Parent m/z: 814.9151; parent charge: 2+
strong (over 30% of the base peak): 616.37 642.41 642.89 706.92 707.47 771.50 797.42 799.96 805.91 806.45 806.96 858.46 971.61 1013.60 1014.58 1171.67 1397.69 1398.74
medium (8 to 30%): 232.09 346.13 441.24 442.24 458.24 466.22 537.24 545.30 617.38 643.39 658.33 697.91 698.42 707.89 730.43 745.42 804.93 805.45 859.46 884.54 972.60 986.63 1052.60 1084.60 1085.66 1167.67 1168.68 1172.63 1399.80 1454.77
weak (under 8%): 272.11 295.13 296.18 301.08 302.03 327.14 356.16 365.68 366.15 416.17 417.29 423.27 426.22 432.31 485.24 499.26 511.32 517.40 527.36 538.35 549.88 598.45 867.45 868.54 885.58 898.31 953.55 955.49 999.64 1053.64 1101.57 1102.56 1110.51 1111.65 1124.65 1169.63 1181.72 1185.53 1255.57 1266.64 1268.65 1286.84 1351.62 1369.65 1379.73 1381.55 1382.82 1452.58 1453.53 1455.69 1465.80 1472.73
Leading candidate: SEEVGRILEASPEGR
Conf.: 0.99
Formula: C67H113N21O26
Precursor mass error: -0.6 ppm
Matched intensity: 62%
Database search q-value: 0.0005
Source protein: Nucleoside-diphosphate sugar epimerase (BAE30_07360, A0A1E7YW15)
Organism: Acidithiobacillus caldus
Observed mass: 1627.816 Da
Residues the ladder does not order: S1-E2, V4-R6
Peaks accounted for: b(9) at 1013.60; y(12)++ at 642.41; y(6) at 616.37; y(13)++ at 706.92; parent-H2O++ at 805.91; b(13) at 1397.69; b(7) at 771.50; b(11) at 1171.67; b(13) isotope at 1398.74; b(9) isotope at 1014.58; y(8) at 858.46; y(9) at 971.61; y(7) at 745.42; b(11) isotope at 1172.63; b(10) at 1084.60; y(6) isotope at 617.38; y(9) isotope at 972.60; b(10) isotope at 1085.66; y(4) at 458.24; y(5) at 545.30; y(8) isotope at 859.46; b(6) at 658.33; y(13)-H2O++ at 697.91; y(11)-NH3 at 1167.67; b(8) at 884.54; y(4)-NH3 at 441.24; y(2) at 232.09; b(14) at 1454.77; b(3) at 346.13; y(6)-H2O at 598.45; b(14) isotope at 1455.69; y(5)-H2O at 527.36; y(9)-H2O at 953.55; a(4) at 417.29; b(8)-NH3 at 867.45; b(12) at 1268.65; b(13)-H2O at 1379.73; b(8) isotope at 885.58

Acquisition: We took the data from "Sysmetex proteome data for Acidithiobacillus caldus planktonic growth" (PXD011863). Source species: Acidithiobacillus caldus. Experimental condition: material: planktonic cells. Protease used: trypsin. Mass spectrometer used: LTQ Orbitrap Elite. Expect fragment mass errors of up to 0.5 m/z.